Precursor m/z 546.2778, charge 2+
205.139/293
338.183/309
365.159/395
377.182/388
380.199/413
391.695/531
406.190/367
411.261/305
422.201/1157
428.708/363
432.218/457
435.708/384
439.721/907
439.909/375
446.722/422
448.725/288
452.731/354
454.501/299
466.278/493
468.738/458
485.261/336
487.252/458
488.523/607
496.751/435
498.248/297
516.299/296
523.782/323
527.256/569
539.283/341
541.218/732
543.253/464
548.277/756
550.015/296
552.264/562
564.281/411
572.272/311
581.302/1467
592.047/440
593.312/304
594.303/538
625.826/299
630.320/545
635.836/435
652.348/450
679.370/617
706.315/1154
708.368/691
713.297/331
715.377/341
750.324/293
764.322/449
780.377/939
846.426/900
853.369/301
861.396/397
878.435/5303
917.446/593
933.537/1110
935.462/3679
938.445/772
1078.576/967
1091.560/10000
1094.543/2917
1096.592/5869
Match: (+57.02)-VGPEADKYR
Confidence: leaning
Neutral mass: 1090.541 Da
Ions assigned:
m/z 338.183: y2
m/z 422.201: b4-H2O
m/z 439.721: y7++
m/z 466.278: y3
m/z 564.281: y4-NH3
m/z 581.302: y4
m/z 652.348: y5
m/z 861.396: y7-NH3
m/z 878.435: y7
m/z 917.446: b8
m/z 935.462: y8

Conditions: The specimen is from Homo sapiens. The proteins had been digested by trypsin. Acquired on maXis.